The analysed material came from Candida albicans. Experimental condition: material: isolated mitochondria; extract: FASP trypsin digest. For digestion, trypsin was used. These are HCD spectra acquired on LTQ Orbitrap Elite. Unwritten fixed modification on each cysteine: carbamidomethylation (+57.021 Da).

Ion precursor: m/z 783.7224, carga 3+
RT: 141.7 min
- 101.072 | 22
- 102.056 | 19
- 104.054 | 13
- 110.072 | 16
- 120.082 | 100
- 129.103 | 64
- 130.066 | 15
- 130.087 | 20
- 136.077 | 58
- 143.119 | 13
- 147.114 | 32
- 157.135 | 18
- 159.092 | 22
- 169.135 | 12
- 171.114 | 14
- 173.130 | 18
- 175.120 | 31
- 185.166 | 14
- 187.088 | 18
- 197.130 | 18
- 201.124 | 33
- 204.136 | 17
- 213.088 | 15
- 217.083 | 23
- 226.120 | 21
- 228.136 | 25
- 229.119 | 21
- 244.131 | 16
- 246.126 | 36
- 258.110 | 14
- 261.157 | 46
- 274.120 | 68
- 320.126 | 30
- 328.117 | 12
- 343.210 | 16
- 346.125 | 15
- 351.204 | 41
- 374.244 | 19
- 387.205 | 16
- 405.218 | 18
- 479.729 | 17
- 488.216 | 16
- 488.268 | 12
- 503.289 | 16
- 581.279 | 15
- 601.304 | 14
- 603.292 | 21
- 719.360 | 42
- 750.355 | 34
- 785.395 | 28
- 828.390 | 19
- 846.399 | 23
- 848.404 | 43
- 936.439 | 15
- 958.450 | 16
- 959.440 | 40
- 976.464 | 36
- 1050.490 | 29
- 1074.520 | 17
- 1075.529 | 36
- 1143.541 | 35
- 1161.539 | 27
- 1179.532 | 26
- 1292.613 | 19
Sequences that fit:
  IPDFQSGTLDSLVQESEELNK, probability 0.98
PTMs: none; Mass error: +3.0 ppm; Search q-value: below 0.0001; Taxon: Candida albicans; Neutral mass: 2348.145 Da; Residues whose order the peaks leave open: I1-Q5, S6-T8, L9-D10, S16-E17
Annotation:
imm(Q): 101.072
imm(E): 102.056
imm(F): 120.082
y1-H2O: 129.103
y1-NH3: 130.087
y1: 147.114
y2-NH3: 244.131
y2: 261.157
internal ESE-H2O: 328.117
internal ESE: 346.125
y3: 374.244
y8-H2O^2: 479.729
internal PDFQ: 488.216
y4: 503.289
b5: 601.304
y6: 719.360
b8-H2O: 828.390
b8: 846.399
y7: 848.404
y8-H2O: 958.450
y8-NH3: 959.440
y8: 976.464
b10: 1074.520
y9: 1075.529
b11-H2O: 1143.541
b11: 1161.539